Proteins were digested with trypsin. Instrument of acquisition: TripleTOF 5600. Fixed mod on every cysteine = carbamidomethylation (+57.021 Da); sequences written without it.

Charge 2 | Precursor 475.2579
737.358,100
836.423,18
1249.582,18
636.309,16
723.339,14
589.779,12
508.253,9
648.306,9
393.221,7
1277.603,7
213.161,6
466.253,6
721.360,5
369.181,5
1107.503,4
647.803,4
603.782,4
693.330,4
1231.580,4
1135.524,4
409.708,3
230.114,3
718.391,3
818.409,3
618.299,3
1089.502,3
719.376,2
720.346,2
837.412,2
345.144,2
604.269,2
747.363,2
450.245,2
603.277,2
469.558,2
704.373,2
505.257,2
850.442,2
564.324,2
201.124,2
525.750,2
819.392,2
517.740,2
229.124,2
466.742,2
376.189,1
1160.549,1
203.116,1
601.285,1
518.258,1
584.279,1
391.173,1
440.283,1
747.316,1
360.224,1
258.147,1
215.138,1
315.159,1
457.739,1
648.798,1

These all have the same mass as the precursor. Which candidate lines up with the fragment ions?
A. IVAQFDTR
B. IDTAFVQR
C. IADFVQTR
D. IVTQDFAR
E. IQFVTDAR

The answer is D. The number of matched b and y ions is 4 for A, 1 for B, 1 for C, 8 for D and 2 for E.

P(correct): 99%
Explained peaks: 737.36 y(6)+, 836.42 y(7)+, 636.31 y(5)+, 508.25 y(4)+, 393.22 y(3)+, 213.16 b(2)+, 466.25 prec-H2O++, 369.18 y(6)++, 409.71 y(7)-H2O++, 230.11 TQ internal, 818.41 y(7)-H2O+, 618.30 y(5)-H2O+, 704.37 b(6)+, 201.12 VT internal, 819.39 y(7)-NH3+, 466.74 prec-NH3++